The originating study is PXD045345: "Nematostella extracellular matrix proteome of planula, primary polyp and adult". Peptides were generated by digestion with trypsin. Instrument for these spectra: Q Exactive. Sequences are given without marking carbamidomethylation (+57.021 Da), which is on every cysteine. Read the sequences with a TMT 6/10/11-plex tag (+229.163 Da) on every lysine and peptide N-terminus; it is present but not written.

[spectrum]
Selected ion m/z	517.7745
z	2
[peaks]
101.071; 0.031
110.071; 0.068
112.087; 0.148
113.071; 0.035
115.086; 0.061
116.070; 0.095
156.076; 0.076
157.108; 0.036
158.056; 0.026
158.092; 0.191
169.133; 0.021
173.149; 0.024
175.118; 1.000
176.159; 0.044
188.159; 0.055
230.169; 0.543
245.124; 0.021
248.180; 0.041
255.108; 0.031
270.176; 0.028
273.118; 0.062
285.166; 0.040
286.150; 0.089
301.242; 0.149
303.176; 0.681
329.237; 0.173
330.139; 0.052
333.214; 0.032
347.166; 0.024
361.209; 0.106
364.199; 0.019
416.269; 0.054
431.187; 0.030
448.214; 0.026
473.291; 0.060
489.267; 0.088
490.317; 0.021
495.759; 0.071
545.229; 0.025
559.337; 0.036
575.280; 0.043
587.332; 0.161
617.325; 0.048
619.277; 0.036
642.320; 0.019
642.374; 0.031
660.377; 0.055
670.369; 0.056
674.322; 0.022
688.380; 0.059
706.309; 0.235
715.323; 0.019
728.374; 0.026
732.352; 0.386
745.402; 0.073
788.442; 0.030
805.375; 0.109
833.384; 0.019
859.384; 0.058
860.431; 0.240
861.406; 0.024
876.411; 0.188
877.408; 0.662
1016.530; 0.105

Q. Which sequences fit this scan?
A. VSGNTGDR
Est. probability: 99%
Runners-up: none in contention

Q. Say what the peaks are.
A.
112.087  Imm-R-NH3
157.108  y1-H2O
158.092  y1-NH3
175.118  y1
230.169  tag ion
273.118  y2-NH3
301.242  a1
329.237  b1
330.139  y3-NH3
347.166  y3
416.269  b2
431.187  y4-NH3
448.214  y4
473.291  b3
545.229  y5-NH3
559.337  a4
587.332  b4
619.277  y6
670.369  b5-H2O
688.380  b5
706.309  y7
728.374  b6-NH3
745.402  b6
860.431  b7

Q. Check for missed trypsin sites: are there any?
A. There are none.

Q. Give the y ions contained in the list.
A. y1, y3, y4, y6 and y7.